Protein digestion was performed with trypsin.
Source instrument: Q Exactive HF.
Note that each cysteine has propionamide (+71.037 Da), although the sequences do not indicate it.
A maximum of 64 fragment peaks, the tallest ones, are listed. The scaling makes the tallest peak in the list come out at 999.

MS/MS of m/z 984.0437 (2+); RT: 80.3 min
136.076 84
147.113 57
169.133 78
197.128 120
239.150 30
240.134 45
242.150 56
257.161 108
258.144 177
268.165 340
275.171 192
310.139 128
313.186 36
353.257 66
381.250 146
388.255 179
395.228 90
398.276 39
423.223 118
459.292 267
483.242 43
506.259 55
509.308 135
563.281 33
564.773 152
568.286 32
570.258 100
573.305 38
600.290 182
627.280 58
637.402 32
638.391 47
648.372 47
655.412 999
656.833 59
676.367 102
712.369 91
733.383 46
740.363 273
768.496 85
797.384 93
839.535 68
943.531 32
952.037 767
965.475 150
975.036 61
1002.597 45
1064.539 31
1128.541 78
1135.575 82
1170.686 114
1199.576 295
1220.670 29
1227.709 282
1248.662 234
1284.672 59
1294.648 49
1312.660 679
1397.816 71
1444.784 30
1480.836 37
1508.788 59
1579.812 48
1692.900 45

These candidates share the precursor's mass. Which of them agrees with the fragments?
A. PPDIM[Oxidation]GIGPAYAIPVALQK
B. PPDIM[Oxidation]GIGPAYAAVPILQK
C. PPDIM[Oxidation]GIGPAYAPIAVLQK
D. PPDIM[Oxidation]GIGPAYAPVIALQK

Selected: A, PPDIM[Oxidation]GIGPAYAIPVALQK.

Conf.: 0.90
Fragment assignments: 147.11 y1 | 275.17 y2 | 388.26 y3 | 459.29 y4 | 655.41 y6 | 768.50 y7 | 839.54 y8 | 1002.60 y9 | 1170.69 y11 | 1227.71 y12 | 1397.82 y14 | 310.14 b3 | 423.22 b4 | 570.26 b5 | 627.28 b6 | 740.36 b7 | 797.38 b8 | 965.48 b10 | 1128.54 b11 | 1199.58 b12 | 1312.66 b13 | 1508.79 b15 | 1579.81 b16 | 1692.90 b17 | 257.16 y2-H2O | 258.14 y2-NH3 | 638.39 y6-NH3 | 506.26 b5-CH4SO | 563.28 b6-CH4SO | 676.37 b7-CH4SO | 733.38 b8-CH4SO | 1064.54 b11-CH4SO | 1135.58 b12-CH4SO | 1248.66 b13-CH4SO | 1294.65 b13-H2O | 1444.78 b15-CH4SO | 395.23 a4 | 712.37 a7 | 1284.67 a13 | 952.04 parent-CH4SO++ | 975.04 parent-H2O++ | 169.13 int. PV-CO | 197.13 int. PV | 242.15 int. LQ | 268.17 int. IGP | 313.19 int. ALQ | 381.25 int. AIPV | 509.31 int. PVALQ | 136.08 immonium Y